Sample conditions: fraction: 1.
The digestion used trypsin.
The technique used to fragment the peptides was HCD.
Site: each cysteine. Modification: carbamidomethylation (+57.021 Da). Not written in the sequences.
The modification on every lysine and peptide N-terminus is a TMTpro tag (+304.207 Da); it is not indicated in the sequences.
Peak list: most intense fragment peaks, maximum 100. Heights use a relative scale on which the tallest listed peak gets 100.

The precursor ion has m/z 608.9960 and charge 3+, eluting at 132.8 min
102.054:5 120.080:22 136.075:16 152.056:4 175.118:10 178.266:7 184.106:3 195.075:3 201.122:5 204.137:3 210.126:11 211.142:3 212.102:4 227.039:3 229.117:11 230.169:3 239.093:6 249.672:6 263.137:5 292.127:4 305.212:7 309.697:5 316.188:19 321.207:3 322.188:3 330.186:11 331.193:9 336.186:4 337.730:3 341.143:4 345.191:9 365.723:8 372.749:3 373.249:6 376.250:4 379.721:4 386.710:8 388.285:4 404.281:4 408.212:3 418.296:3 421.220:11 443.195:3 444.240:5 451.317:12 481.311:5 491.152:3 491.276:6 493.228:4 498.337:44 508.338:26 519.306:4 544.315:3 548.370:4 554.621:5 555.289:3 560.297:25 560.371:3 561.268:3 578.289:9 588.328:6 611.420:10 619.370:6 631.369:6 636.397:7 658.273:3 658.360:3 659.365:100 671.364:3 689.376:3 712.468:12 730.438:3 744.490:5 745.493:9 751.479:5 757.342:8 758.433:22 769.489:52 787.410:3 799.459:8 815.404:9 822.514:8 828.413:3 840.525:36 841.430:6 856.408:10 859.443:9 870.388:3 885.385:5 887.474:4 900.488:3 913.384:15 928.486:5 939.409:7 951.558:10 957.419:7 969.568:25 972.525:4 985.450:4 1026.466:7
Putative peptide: ADS[+79.9663]VVEAGTLPILR
Assignment confidence: confident, 99%
Formula: C71[13C]7H135N18[15N]2O27P; Theoretical neutral mass: 1823.9719 Da; Error: -3.1 ppm; Cleavages seen: 11 of 13; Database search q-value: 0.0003; Stretches of unproven order: P11-L13
Assigned peaks: E immonium 102.054, y1 175.118, internal VE-CO 201.122, internal LP 211.142, internal VE 229.117, y4^2 249.672, intact tag 305.212, b1 376.250, y4-NH3 481.311, b2 491.276, y4 498.337, b3-H3PO4 560.297, y5 611.420, b3 658.273, b4-H3PO4 659.365, y6 712.468, y7-H2O 751.479, b4 757.342, b5-H3PO4 758.433, y7 769.489, y8-H2O 822.514, a5 828.413, y8 840.525, b5 856.408, b6-H3PO4 887.474, y9-H2O 951.558, y9 969.568, b6 985.450